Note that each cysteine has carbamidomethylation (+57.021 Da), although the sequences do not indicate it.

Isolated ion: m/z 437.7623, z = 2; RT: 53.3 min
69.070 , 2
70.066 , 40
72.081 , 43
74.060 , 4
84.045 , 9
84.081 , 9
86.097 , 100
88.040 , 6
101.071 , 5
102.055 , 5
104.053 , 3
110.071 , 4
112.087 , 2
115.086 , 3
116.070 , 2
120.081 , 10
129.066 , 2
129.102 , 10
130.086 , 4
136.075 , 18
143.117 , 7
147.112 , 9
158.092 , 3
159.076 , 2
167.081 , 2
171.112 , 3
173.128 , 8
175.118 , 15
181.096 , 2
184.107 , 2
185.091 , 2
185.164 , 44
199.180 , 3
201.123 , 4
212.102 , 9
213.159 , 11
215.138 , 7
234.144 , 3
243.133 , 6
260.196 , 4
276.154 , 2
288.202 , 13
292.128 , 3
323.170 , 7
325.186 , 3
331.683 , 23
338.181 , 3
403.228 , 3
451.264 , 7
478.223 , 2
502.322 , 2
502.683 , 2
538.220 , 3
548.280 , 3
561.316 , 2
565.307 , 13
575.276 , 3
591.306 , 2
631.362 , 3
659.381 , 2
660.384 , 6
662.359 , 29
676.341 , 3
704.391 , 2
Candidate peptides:
#1 LVPNLYR | probable, 95%
Modifications: none | Molecular formula: C41H67N11O10 | Calculated monoisotopic mass: 873.5072 Da | Mass error: +3.2 ppm | Intensity explained: 66% | Precursor neutral mass: 873.510 Da
Labelled peaks:
  70.066 imm(P)
  72.081 imm(V)
  86.097 imm(L/I)
  112.087 imm(R-NH3)
  136.075 imm(Y)
  158.092 y(1)-NH3
  175.118 y(1)
  184.107 PN-CO internal
  185.164 a(2)
  212.102 PN internal
  213.159 b(2)
  323.170 y(5)-NH3(2+)
  325.186 PNL internal
  331.683 y(5)(2+)
  338.181 y(2)
  451.264 y(3)
  548.280 y(4)-NH3
  565.307 y(4)
  662.359 y(5)

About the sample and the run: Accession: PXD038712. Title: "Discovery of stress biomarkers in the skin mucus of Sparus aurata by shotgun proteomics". Species: Sparus aurata. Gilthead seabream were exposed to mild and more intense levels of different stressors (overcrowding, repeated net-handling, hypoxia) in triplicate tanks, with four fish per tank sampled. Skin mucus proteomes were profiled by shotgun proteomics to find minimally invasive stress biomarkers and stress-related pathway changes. Experimental condition: material: skin mucus; treatment: hypoxia. The digesting enzyme was trypsin. Instrument of acquisition: Q Exactive.